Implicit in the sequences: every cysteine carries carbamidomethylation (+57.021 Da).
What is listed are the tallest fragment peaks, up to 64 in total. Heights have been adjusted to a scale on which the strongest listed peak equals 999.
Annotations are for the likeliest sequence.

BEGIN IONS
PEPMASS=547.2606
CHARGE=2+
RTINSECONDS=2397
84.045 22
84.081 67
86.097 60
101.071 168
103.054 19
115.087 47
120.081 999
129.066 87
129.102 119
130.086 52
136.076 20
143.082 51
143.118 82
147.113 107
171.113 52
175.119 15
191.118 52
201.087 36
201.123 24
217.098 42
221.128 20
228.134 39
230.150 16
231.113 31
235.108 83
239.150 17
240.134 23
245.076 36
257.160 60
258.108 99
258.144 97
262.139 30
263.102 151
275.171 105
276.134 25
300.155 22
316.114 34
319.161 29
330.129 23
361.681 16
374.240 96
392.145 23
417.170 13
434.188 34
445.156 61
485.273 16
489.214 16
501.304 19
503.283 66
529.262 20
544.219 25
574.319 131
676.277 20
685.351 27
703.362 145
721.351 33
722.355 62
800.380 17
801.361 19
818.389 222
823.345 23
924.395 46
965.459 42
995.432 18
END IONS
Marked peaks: y1 at 147.113, y2 at 275.171, y3 at 374.240, y4 at 503.283, y5 at 574.319, y6 at 703.362, y7 at 818.389, y8 at 965.459, b2 at 129.066, b3 at 276.134, y1-H2O at 129.102, y1-NH3 at 130.086, y2-H2O at 257.160, y2-NH3 at 258.144, y4-H2O at 485.273, y6-H2O at 685.351, y7-H2O at 800.380, y7-NH3 at 801.361, a2 at 101.071, int EA at 201.087, int VQ at 228.134, int FD-CO at 235.108, int DE at 245.076, int FD at 263.102, int AEV at 300.155, int DEA at 316.114, int EAE at 330.129, int FDE at 392.145, int DEAE at 445.156, E-H2O immonium at 84.045, K-NH3 immonium at 84.081, F immonium at 120.081
Proposed sequence: GAFDEAEVQK [0.99]
Calculated monoisotopic mass: 1092.5088 Da; Precursor error: -1.9 ppm; Matched intensity: 75%; Bonds covered: 8 of 9; Species: Segatella baroniae

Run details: The sample material stems from Segatella baroniae B14. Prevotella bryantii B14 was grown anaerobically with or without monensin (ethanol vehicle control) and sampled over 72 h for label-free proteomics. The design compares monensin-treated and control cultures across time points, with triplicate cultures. The sample: strain: B14; material: cells; medium: M2-B. The proteins underwent trypsin digestion. Spectra were recorded on Q Exactive HF using HCD fragmentation.